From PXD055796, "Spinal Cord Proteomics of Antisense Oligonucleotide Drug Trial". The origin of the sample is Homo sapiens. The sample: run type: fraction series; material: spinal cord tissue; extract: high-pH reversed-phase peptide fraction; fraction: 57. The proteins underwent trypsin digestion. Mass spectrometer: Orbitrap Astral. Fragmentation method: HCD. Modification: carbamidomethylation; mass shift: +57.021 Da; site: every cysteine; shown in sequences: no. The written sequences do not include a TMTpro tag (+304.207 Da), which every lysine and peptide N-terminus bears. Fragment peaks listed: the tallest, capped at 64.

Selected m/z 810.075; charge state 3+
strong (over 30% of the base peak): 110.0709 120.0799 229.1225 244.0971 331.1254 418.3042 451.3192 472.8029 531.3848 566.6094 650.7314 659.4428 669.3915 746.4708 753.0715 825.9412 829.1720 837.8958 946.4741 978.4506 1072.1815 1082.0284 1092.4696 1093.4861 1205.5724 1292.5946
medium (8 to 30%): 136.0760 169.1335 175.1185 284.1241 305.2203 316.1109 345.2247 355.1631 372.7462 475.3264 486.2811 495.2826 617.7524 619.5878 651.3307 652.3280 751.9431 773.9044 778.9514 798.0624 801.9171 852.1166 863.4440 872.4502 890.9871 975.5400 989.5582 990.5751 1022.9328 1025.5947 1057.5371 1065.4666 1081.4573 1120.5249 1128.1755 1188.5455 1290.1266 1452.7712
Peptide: ILQSQDFSLDSSAEEEGLR, firm, 99%
Bonds covered: 10 of 18
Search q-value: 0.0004
From protein: EEIG family member 2 (EEIG2, Q5T8I3)
Position in protein: 310-328
Protein's organism: Homo sapiens
Precursor neutral mass: 2427.203 Da
Order taken from the database: Q5-D6, D10-E16, G17-L18
Matched peaks:
y1 175.1185
y3 345.2247
y10 1092.4696
y11 1205.5724
y12 1292.5946
b1 418.3042
b2 531.3848
b3 659.4428
b4 746.4708
b6 989.5582
y4-17(2+) 229.1225
y11-17 1188.5455
internal SQD 331.1254
Imm-F 120.0799